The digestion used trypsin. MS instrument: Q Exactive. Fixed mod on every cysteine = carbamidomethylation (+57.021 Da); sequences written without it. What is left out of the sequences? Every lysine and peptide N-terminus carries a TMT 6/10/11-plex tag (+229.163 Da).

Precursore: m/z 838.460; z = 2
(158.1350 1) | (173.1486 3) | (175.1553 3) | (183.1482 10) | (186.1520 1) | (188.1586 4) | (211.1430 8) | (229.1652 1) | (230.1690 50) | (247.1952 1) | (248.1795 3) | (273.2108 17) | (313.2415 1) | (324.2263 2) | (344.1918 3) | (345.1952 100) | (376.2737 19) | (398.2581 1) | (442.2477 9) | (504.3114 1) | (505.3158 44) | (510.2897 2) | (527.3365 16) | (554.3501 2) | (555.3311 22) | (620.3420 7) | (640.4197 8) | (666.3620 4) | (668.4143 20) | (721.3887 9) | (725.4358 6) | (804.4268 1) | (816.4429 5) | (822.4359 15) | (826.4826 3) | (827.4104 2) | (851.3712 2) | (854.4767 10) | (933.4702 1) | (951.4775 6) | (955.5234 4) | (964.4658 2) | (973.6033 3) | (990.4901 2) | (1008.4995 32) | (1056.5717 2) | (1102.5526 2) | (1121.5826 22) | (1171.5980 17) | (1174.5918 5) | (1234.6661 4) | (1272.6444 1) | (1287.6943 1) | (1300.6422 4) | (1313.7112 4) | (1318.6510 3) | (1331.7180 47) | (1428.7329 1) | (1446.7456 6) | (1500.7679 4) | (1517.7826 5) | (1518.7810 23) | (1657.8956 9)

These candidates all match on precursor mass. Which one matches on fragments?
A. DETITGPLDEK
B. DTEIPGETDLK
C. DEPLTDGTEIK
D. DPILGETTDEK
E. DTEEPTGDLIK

D fits best. A count of matched b and y ions gives 9 for A, 5 for B, 5 for C, 21 for D and 5 for E.

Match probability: 99%
Annotation: int PI-CO (183.15) | int PI (211.14) | whole tag (230.17) | int PIL (324.23) | b1 (345.20) | y1 (376.27) | b2 (442.25) | y2 (505.32) | int PILGE (510.29) | a3 (527.34) | b3 (555.33) | y3 (620.34) | a4 (640.42) | y10++ (666.36) | b4 (668.41) | y4 (721.39) | b5 (725.44) | y5-H2O (804.43) | y5 (822.44) | a6 (826.48) | b6 (854.48) | y6-H2O (933.47) | y6 (951.48) | b7 (955.52) | y7-H2O (990.49) | y7 (1008.50) | b8 (1056.57) | y8 (1121.58) | b9 (1171.60) | y9 (1234.67) | a10 (1272.64) | b10 (1300.64) | y10-H2O (1313.71) | y10 (1331.72)